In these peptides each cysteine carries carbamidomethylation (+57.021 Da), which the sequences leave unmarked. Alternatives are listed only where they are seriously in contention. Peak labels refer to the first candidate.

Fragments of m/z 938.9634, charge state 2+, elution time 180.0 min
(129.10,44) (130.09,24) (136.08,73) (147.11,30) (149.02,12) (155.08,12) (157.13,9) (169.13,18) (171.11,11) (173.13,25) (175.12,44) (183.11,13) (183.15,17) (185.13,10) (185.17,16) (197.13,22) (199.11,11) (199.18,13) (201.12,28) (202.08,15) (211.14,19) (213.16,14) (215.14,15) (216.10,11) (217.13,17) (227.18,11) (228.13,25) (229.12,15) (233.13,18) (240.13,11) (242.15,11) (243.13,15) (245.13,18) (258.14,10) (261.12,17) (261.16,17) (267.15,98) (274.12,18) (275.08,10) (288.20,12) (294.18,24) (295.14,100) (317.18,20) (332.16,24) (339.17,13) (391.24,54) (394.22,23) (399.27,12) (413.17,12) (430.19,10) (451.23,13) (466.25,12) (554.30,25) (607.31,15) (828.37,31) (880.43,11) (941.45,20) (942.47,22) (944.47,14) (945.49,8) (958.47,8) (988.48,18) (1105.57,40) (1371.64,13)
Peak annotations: 147.11 = y1 +K | 294.18 = y2 +F | 391.24 = y3 +P | 554.30 = y4 +Y | 828.37 = y6 +CN | 941.45 = y7 +I | 295.14 = b2 +FF | 394.22 = b3 +V | 129.10 = y1-H2O | 130.09 = y1-NH3 | 267.15 = a2 | 430.19 = int. LNSD | 136.08 = immonium Y
Match: FFVLNSDIICNYPFK (confidence 99%)
PTMs: only the fixed ones
Formula: C90H129N19O23S
Monoisotopic mass: 1875.9229 Da
Mass error: -5.7 ppm
Bond coverage: 8 of 14
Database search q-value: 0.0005
Species: Schistosoma mansoni
Order taken from the database: L4-I8, C10-N11

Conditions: Source organism: Schistosoma mansoni. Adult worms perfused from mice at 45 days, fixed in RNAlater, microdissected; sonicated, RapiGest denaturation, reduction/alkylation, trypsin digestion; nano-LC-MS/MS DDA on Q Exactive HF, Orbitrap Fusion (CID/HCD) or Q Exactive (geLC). Protease for the digest: trypsin.